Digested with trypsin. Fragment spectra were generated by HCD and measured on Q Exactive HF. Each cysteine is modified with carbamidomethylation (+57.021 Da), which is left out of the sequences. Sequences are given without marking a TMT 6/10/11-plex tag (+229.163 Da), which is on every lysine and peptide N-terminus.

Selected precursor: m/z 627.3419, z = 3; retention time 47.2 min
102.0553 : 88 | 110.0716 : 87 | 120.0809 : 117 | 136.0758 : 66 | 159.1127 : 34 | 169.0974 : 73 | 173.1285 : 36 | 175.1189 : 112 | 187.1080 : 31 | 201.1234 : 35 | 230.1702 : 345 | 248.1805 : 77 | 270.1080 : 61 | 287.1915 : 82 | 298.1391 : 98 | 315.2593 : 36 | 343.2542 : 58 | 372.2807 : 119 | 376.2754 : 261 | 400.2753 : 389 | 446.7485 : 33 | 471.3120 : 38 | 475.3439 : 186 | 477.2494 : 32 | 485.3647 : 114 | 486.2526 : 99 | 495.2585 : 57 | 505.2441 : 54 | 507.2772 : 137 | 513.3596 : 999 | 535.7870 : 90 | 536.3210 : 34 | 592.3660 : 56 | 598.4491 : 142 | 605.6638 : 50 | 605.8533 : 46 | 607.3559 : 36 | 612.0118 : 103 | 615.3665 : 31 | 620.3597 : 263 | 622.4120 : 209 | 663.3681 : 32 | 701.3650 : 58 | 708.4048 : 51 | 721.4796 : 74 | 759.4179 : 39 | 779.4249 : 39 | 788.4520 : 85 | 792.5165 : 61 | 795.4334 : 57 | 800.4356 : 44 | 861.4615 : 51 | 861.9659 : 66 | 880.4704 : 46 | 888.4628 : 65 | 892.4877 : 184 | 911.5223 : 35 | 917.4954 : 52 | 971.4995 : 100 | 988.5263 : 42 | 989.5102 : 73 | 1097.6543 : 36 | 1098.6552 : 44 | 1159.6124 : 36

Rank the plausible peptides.
#1 YNIPAEAPSTAFTLR (0.99)

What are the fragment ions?
Imm-E	102.0553
Imm-F	120.0809
Imm-Y	136.0758
y1	175.1189
cleaved tag	230.1702
internal PAE	298.1391
y8++	446.7485
b2	507.2772
y4	536.3210
a3	592.3660
y5	607.3559
b3	620.3597
y6	708.4048
b5	788.4520
y7	795.4334
y8	892.4877
b6	917.4954
b7-NH3	971.4995
b7	988.5263

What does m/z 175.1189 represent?
Peak at m/z 175.1189, assigned y1: the last residue (R), charge 1+.

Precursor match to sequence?
Calc. m/z 627.3420, error -0.2 ppm.

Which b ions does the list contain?
b2, b3, b5, b6 and b7.